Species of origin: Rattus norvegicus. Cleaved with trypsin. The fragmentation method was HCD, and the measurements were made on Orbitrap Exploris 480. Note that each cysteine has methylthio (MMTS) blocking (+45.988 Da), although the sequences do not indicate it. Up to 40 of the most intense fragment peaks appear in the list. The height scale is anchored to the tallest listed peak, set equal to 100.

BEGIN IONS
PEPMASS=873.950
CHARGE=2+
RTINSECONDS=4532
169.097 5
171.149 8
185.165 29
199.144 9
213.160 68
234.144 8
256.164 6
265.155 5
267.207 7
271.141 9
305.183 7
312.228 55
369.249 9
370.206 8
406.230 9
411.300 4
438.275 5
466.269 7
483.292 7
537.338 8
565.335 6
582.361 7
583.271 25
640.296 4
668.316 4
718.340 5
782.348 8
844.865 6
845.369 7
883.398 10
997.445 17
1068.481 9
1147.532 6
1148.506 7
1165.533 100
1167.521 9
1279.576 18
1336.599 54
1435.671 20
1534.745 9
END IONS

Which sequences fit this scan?
VIVVGNPANTNCLTASK
Probability: 99%
Lower-ranked matches: none in contention

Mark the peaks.
169.097 int(PA), 171.149 int(VV-28), 185.165 a2, 199.144 int(VV), 213.160 b2, 234.144 y2, 256.164 int(VVG), 271.141 int(VGN), 305.183 y3, 312.228 b3, 369.249 int(IVVG), 370.206 int(VVGN), 406.230 y4, 411.300 b4, 565.335 b6-17, 582.361 b6, 583.271 y11^2, 640.296 y12^2, 668.316 y6, 718.340 y14^2, 782.348 y7, 883.398 y8, 997.445 y9, 1068.481 y10, 1147.532 y11-18, 1148.506 y11-17, 1165.533 y11, 1279.576 y12, 1336.599 y13, 1435.671 y14, 1534.745 y15

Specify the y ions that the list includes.
y2, y3, y4, y6, y7, y8, y9, y10, y11, y12, y13, y14 and y15.

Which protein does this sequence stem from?
Malate dehydrogenase, cytoplasmic (Mdh1, O88989), residues 126 to 142.

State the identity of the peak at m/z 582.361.
The peak at m/z 582.361 comes from b6, that is, the first 6 residues (VIVVGN), charge 1+.

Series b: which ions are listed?
b2, b3, b4 and b6.